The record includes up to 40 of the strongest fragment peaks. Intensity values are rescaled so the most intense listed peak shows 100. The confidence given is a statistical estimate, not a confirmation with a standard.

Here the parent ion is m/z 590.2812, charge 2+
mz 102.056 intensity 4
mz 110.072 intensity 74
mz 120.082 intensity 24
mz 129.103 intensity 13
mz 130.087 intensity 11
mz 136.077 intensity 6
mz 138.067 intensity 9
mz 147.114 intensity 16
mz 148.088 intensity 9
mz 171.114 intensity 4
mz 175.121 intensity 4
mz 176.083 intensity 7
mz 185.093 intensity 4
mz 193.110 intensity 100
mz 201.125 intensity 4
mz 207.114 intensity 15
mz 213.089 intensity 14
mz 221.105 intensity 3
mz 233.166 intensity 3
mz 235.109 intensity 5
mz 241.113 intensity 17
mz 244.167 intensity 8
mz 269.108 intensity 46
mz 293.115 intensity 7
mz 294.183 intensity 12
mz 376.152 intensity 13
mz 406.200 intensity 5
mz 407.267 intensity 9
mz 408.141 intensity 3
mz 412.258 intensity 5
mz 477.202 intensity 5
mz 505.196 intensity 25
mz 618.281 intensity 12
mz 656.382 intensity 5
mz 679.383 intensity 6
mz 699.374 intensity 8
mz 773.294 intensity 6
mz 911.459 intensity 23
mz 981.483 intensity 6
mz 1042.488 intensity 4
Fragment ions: y1+ +K 147.114 | y2+ +F 294.183 | y3+ +L 407.267 | y5+ +YE 699.374 | y7+ +PD 911.459 | y8+ +M 1042.488 | b2+ +HM 269.108 | b6+ 773.294 | y1-H2O+ 129.103 | y1-NH3+ 130.087 | a2+ 241.113 | int. PD-CO 185.093 | int. PD 213.089 | int. YE 293.115 | int. PDY 376.152 | int. YEL 406.200 | int. DYE 408.141 | int. PDYE 505.196 | int. PDYEL 618.281 | immonium E 102.056 | immonium H 110.072 | immonium F 120.082 | immonium Y 136.077
Candidate: HMPDYELFK - very high, 99%
Modifications: none | Chemical formula: C55H78N12O15S | Calculated mass: 1178.5430 Da | Mass error: +4.1 ppm | Cleavages seen: 6 of 8 | Protein's organism: Candida albicans | Precursor neutral mass: 1178.548 Da | Residues the ladder does not order: P3-D4, Y5-E6

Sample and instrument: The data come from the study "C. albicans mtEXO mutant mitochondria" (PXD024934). The specimen is from Candida albicans. Sample details: material: isolated mitochondria; extract: FASP trypsin digest. Peptides were produced with trypsin as the protease. The peptide ions were fragmented by HCD; the mass spectrometer was LTQ Orbitrap Elite.